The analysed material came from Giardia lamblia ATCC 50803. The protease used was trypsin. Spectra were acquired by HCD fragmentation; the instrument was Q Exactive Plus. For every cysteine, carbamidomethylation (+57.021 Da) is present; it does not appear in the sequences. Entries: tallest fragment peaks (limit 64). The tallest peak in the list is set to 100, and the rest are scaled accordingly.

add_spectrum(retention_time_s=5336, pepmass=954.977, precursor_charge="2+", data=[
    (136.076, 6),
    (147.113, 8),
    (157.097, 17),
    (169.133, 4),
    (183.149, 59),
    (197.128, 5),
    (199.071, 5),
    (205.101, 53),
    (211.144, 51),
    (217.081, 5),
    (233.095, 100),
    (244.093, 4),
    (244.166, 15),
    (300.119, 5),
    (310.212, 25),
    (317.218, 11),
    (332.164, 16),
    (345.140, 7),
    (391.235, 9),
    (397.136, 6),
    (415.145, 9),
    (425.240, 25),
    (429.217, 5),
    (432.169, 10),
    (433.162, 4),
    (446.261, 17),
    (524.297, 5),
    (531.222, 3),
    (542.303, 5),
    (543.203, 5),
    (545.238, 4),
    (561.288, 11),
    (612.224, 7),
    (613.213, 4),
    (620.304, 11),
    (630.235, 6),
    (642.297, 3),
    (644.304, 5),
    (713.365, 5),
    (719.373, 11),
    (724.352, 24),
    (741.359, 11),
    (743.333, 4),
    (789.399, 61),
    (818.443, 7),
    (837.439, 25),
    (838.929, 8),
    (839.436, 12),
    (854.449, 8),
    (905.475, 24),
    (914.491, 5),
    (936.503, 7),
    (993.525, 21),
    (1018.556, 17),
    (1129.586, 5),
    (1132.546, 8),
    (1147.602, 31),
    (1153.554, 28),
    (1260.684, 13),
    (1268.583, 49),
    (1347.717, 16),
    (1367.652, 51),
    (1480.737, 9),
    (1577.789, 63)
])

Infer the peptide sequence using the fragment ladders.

Precursor neutral mass is 1907.939 Da (m/z 954.977, charge state 2+).

Here is the y series, read from the C-terminus and starting from water plus a proton (19.018):
y1 147.113: +128.095 = K
y3 317.218: +170.105 = a gap that could be A + V, or G + L/I
y4 446.261: +129.043 = E
y5 561.288: +115.027 = D
y6 724.352: +163.064 = Y
y7 837.439: +113.087 = L/I
y8 936.503: +99.064 = V
y9 993.525: +57.022 = G
y10 1153.554: +160.029 = C(+57.02)
y11 1268.583: +115.029 = D
y12 1367.652: +99.069 = V
y13 1480.737: +113.085 = L/I
y14 1577.789: +97.052 = P
What remains between the final y ion and the whole peptide (MH+)? 331.16 = a stretch that the mass alone does not identify

b-ion ladder, read starting at the N-terminus, from a single proton (1.007):
b2 233.095: +232.088 = a gap that could be M + T
b3 332.164: +99.069 = V
b4 429.217: +97.053 = P
b5 542.303: +113.086 = L/I

These singly charged ions give only part of the sequence: [232.088 Da]VPLVDCGVLYDE[170.105 Da]K. Any L could be I.

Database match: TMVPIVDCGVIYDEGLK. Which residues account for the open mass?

The gap of 232.088 is TM, calculated 232.088.
The gap of 170.105 is GL, calculated 170.106.
Total: 1907.937 Da calculated, 1907.939 Da from the precursor.

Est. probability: 0.99
Peak annotations: 136.076 imm. Y | 147.113 y1 | 157.097 int. GV | 169.133 int. VP-CO | 183.149 int. PI-CO | 197.128 int. VP | 205.101 a2 | 211.144 int. PI | 233.095 b2 | 310.212 int. VPI | 317.218 y3 | 332.164 b3 | 425.240 int. PIVD | 429.217 b4 | 446.261 y4 | 542.303 b5 | 561.288 y5 | 642.297 int. PIVDCG | 724.352 y6 | 789.399 y14^2 | 837.439 y7 | 838.929 y15^2 | 839.436 y15^2 M+1 | 936.503 y8 | 993.525 y9 | 1153.554 y10 | 1268.583 y11 | 1367.652 y12 | 1480.737 y13 | 1577.789 y14